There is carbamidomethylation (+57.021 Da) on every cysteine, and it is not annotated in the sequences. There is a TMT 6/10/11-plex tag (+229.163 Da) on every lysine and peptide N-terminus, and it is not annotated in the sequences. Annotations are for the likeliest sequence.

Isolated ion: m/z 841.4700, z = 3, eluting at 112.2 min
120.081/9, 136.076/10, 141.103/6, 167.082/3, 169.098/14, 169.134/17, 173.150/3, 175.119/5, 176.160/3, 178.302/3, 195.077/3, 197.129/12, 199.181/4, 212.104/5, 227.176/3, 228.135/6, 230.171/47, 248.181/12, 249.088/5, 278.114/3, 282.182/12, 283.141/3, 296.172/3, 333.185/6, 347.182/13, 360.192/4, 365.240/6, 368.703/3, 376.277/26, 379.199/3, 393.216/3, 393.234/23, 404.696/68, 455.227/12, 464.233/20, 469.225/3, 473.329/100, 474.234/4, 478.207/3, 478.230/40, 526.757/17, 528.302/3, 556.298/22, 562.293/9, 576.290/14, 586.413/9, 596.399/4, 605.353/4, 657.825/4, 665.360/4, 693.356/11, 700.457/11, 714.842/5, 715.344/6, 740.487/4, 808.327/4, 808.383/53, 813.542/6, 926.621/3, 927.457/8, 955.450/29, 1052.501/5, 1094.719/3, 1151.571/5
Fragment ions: imm(F) at 120.081, imm(Y) at 136.076, internal-PA-CO at 141.103, internal-PA at 169.098, internal-PV-CO at 169.134, internal-PV at 197.129, internal-LL-CO at 199.181, internal-NP at 212.104, internal-LL at 227.176, internal-LN at 228.135, cleaved tag at 230.171, internal-YN at 278.114, internal-PAL at 282.182, internal-NPA at 283.141, b3++ at 347.182, internal-PVY at 360.192, a1+ at 365.240, y1+ at 376.277, b1+ at 393.234, b4++ at 404.696, b5-H2O++ at 469.225, y2+ at 473.329, internal-PVYN at 474.234, b5++ at 478.230, b6++ at 526.757, a2+ at 528.302, b2+ at 556.298, b7++ at 576.290, y3+ at 586.413, b8++ at 657.825, a3+ at 665.360, b3+ at 693.356, y4+ at 700.457, b9++ at 714.842, b9++ iso1 at 715.344, b4+ at 808.383, y5+ at 813.542, y6+ at 926.621, a5+ at 927.457, b5+ at 955.450, b6+ at 1052.501, y8+ at 1094.719, b7+ at 1151.571
Peptide call: YYHDFPVYNPALLNLPK (confident)
Chemical formula: C117[13C]8H182N24[15N]2O29 | Theoretical neutral mass: 2521.3775 Da | Intensity explained: 85% | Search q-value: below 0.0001 | Organism: Mus musculus | Neutral mass: 2521.388 Da | Order not fixed by the main ion series: P10-A11

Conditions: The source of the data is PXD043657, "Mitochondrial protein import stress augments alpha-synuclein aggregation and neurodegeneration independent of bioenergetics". The sample is from Mus musculus. Proteolysis: trypsin. Mass spectrometer used: Orbitrap Fusion Lumos.